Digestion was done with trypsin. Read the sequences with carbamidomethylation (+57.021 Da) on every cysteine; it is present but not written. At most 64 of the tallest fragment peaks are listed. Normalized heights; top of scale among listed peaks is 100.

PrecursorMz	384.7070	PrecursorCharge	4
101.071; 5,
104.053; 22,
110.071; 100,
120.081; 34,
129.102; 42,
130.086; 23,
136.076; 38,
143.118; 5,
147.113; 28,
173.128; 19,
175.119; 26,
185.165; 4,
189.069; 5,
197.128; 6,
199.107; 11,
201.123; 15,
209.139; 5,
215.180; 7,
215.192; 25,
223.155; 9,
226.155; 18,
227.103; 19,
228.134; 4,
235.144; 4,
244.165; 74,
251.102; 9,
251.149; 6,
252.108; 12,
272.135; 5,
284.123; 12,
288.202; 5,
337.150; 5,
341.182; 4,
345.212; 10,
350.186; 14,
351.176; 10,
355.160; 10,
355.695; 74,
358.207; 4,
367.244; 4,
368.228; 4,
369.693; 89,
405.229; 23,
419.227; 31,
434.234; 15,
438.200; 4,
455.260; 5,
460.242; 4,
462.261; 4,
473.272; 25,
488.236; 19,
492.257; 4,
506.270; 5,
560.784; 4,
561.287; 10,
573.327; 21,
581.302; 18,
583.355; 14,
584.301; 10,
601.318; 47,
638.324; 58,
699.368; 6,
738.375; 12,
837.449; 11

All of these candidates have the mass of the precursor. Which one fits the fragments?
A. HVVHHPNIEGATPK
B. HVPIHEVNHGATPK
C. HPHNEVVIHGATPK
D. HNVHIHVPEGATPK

D fits best.

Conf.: 99%
Marked peaks:
| m/z | ion |
|---|---|
| 110.07 | imm(H) |
| 129.10 | y1-H2O |
| 130.09 | y1-NH3 |
| 147.11 | y1 |
| 197.13 | int(VP) |
| 199.11 | int(TP) |
| 223.16 | int(HI-CO) |
| 226.16 | y2-H2O |
| 227.10 | int(PE) |
| 228.13 | y5-H2O^2 |
| 244.17 | y2 |
| 251.15 | int(HI) |
| 252.11 | b2 |
| 284.12 | int(PEG) |
| 341.18 | y7-H2O^2 |
| 345.21 | y3 |
| 350.19 | y7^2 |
| 351.18 | b3 |
| 355.16 | int(PEGA) |
| 369.69 | b6^2 |
| 419.23 | b7^2 |
| 455.26 | y5-H2O |
| 460.24 | a4 |
| 473.27 | y5 |
| 488.24 | b4 |
| 560.78 | b10^2 |
| 573.33 | a5 |
| 601.32 | b5 |
| 699.37 | y7 |
| 738.38 | b6 |
| 837.45 | b7 |